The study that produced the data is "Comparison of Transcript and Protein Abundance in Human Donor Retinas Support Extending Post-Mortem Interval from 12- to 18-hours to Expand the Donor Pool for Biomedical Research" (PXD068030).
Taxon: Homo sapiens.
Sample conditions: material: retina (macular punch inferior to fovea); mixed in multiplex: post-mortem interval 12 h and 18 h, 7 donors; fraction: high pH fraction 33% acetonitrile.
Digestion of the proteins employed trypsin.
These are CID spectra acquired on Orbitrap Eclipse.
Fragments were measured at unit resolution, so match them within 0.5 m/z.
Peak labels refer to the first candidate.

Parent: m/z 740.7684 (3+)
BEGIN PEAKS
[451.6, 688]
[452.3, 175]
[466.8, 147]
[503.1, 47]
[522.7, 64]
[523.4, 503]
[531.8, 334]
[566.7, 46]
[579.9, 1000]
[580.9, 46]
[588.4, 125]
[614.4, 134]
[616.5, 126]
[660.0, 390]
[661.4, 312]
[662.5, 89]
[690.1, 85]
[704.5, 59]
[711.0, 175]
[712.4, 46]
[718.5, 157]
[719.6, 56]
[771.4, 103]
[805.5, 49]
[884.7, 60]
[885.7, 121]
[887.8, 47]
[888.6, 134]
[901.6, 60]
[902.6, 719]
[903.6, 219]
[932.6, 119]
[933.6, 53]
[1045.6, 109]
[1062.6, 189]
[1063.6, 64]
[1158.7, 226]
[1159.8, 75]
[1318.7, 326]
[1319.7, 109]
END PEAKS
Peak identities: y3 = 661.4, y4 = 718.5, y5 = 805.5, y6 = 902.6, y7 = 1062.6, y7²⁺ = 531.8, y8²⁺ = 588.4, b5 = 704.5, b7 = 932.6, b7²⁺ = 466.8, b8 = 1045.6, b8²⁺ = 523.4, b9 = 1158.7, b9²⁺ = 579.9, b10 = 1318.7, b10²⁺ = 660.0, b15²⁺ = 885.7, y6-H2O = 884.7, b13-H2O²⁺ = 771.4, y3 M+1 = 662.5, y4 M+1 = 719.6, y6 M+1 = 903.6, b7 M+1 = 933.6, y7 M+1 = 1063.6, b9 M+1 = 1159.8, b10 M+1 = 1319.7
Proposed peptide: [TMTpro]-TVGAALDILC[Carbamidomethyl]PSGPIK[TMTpro]
Confidence: very high
PTMs: a TMTpro tag on the N-terminus, carbamidomethylation on C10 and a TMTpro tag on K16; Explained intensity: 75%; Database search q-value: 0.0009; Protein: Beta-galactosidase (GLB1, P16278)